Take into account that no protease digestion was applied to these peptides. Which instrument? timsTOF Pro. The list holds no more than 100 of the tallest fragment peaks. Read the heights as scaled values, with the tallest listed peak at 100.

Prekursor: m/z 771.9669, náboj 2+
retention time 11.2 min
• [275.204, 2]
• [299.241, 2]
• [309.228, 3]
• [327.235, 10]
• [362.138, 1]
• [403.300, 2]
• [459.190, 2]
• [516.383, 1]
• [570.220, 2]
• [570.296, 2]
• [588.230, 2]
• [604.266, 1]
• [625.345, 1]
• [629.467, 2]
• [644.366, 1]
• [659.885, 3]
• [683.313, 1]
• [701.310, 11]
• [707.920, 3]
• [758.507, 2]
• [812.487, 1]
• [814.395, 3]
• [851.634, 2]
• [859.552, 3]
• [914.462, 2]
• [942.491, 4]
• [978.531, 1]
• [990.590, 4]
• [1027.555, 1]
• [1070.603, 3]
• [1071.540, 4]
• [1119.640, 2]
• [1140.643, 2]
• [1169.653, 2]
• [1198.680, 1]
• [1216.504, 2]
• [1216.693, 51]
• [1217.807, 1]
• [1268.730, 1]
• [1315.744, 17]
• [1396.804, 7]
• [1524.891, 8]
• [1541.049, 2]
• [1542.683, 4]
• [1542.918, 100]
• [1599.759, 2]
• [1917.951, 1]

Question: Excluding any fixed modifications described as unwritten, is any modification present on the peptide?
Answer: No modifications to list.

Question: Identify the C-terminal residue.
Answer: Lysine [K].

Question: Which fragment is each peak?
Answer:
275.204 y2
299.241 a3
309.228 b3-18
327.235 b3
362.138 EMT internal
403.300 y3
459.190 PEMT internal
516.383 y4
588.230 PEMTE internal
629.467 y5
701.310 PEMTEI internal
707.920 y12(2+)
758.507 y6
859.552 y7
914.462 b8
990.590 y8
1027.555 b9
1119.640 y9
1140.643 b10
1198.680 y10-18
1216.693 y10
1268.730 b11
1315.744 y11
1396.804 b12
1542.918 prec

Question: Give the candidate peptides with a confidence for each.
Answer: KVVPEMTEILKKK [99%]